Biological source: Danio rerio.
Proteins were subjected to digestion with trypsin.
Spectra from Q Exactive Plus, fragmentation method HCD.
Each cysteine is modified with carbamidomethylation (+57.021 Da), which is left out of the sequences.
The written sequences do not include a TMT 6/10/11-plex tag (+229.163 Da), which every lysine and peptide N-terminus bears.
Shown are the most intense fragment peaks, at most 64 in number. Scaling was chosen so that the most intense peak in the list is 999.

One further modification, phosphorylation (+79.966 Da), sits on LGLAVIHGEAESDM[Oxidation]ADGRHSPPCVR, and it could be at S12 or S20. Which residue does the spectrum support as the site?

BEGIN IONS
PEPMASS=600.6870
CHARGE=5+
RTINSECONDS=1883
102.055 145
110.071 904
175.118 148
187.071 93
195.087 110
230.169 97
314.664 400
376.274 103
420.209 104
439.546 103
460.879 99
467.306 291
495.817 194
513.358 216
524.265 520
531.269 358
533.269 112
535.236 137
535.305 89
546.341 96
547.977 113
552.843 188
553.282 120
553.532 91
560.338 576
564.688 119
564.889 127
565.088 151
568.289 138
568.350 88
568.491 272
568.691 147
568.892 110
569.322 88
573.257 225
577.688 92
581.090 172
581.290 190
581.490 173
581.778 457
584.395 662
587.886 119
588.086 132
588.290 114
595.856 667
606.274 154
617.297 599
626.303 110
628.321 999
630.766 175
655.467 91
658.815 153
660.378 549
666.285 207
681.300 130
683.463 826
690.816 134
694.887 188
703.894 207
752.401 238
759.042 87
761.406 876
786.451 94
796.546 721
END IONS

On the basis of y9++ at 573.257, y11++ at 666.285 and b13++ at 761.406, the site that fits is S20, not S12. Modification site S20, peptide LGLAVIHGEAESDM[Oxidation]ADGRHS[Phospho]PPCVR.

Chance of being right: 99%
Peak labels: 102.055 is Imm-E | 110.071 is Imm-H | 175.118 is y1+ | 187.071 is internal-GE | 195.087 is internal-HG | 230.169 is cleaved tag | 314.664 is y5++ | 467.306 is b7++ | 495.817 is b8++ | 513.358 is b3+ | 524.265 is y9-H3PO4++ | 531.269 is y4+ | 560.338 is b9++ | 573.257 is y9++ | 581.090 is precursor-H3PO4^5 | 581.290 is precursor-H3PO4^5 13C | 581.490 is precursor-H3PO4^5 13C2 | 581.778 is y10-H3PO4++ | 584.395 is b4+ | 587.886 is precursor-CH4SO^5 | 588.086 is precursor-CH4SO^5 13C | 588.290 is precursor-CH4SO^5 13C2 | 595.856 is b10++ | 617.297 is y11-H3PO4++ | 628.321 is y5+ | 630.766 is y10++ | 655.467 is a5+ | 660.378 is b11++ | 666.285 is y11++ | 683.463 is b5+ | 690.816 is y12-H3PO4++ | 694.887 is b12-H2O++ | 703.894 is b12++ | 752.401 is b13-H2O++ | 761.406 is b13++ | 796.546 is b6+